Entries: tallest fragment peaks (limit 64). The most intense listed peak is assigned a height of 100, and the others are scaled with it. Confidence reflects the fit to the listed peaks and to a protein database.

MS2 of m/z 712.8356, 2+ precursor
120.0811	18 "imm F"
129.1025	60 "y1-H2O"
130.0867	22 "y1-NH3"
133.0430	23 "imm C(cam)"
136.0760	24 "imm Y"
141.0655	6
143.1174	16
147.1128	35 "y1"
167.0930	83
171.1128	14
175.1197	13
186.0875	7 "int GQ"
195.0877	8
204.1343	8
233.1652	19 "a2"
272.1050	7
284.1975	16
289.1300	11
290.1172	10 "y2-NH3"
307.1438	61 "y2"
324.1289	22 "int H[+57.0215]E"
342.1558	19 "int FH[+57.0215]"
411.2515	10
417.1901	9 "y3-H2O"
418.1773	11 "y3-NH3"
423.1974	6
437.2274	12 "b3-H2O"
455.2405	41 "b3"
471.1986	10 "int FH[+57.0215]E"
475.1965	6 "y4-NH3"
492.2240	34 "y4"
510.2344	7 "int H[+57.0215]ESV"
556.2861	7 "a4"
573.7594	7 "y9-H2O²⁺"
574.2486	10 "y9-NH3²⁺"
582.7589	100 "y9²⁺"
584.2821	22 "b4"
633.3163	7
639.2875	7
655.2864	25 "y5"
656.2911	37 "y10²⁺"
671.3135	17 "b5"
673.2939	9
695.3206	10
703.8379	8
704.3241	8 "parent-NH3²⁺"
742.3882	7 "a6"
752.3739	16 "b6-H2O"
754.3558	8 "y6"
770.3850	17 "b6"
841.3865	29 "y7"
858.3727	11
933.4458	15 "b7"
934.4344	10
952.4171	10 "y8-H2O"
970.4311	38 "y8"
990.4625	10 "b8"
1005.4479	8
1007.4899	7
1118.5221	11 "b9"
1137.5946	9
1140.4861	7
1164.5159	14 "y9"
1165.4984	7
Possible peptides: {"IFH[+57.0215]ESVYGQC[+57.0215]K": 0.90}
PTMs: carbamidomethylation on H3 and carbamidomethylation on C10; Formula: C63H93N17O19S; Calculated mass: 1423.6554 Da; Mass error: +0.8 ppm; Share of listed intensity explained: 74%; Bonds covered: 10 of 10; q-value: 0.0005; Precursor neutral mass: 1423.657 Da; Order not shown by the fragments: none

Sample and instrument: Proteins were cut into peptides with trypsin. Spectra were recorded on Q Exactive HF using HCD fragmentation.